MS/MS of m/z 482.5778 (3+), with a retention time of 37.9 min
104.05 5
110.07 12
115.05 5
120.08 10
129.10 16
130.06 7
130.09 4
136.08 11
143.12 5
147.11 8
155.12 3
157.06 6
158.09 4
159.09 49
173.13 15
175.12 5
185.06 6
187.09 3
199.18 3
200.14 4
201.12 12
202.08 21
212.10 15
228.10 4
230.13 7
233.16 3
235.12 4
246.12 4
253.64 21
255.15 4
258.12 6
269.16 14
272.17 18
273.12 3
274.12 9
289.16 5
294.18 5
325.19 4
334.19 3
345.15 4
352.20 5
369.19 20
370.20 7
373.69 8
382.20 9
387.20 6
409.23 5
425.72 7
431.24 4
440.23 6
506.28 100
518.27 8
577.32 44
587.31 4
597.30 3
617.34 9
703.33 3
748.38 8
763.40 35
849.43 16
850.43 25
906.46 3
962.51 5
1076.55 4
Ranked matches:
1. SNAPNITMVSHFK - 99%
Theoretical neutral mass: 1444.7133 Da | Precursor mass error: -1.2 ppm | Neutral mass: 1444.712 Da | Order not fixed by the main ion series: S1-N2
Identified fragments:
104.05	immonium M
110.07	immonium H
120.08	immonium F
129.10	y1-H2O
130.09	y1-NH3
147.11	y1
185.06	b2-NH3
202.08	b2
273.12	b3
294.18	y2
431.24	y3
518.27	y4
587.31	y10²⁺
597.30	b6
617.34	y5
748.38	y6
849.43	y7
962.51	y8
1076.55	y9

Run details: Taxonomy: Maribacter sp. MAR_2009_72. Conditions of this sample: strain: MAR_2009_72 (DSM 29384); material: cells; medium: HaHa_100V with 0.3 g/L casamino acids; treatment: galactose; dose: 2 g/L; time: harvest at OD600 0.25. Enzymatic digestion was performed using trypsin. Which instrument and fragmentation? Q Exactive HF and HCD.